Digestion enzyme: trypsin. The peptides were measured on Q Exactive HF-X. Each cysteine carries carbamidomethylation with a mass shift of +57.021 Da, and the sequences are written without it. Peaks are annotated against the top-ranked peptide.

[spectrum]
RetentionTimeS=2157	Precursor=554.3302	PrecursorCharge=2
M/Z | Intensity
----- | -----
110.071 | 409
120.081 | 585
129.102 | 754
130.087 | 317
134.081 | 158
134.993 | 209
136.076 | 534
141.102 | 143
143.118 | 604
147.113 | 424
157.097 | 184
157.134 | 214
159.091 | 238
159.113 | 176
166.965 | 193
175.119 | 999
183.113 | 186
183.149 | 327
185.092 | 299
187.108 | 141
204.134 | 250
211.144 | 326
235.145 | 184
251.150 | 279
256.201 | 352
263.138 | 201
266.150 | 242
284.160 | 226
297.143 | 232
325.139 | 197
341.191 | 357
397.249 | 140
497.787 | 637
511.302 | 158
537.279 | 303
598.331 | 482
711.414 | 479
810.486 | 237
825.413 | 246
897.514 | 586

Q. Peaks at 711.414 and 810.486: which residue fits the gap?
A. The distance between the peaks is 99.072, which fits the residue mass of valine (V), 99.068.

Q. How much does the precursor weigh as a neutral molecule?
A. M = (m/z − 1.00728) × 2 = 1106.646 Da.

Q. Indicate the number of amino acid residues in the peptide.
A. Its length is 11 residues.

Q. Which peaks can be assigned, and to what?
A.
147.113  y1
204.134  y2
341.191  y3
511.302  y5
598.331  y6
711.414  y7
810.486  y8
897.514  y9
497.787  y10^2
211.144  b2
397.249  b4
129.102  y1-H2O
130.087  y1-NH3
187.108  y2-NH3
183.149  a2
266.150  internal PSV-H2O
284.160  internal PSV
110.071  H immonium

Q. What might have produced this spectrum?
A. LPSVLSGLHGK - near certain

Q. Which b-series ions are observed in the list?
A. b2 and b4.

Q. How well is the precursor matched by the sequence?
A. Calculated m/z: 554.3297; error: +1.0 ppm.

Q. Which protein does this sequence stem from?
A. dynamin GTPase (AN1_LOCUS1112, A0A654EJ85), residues 302 to 312.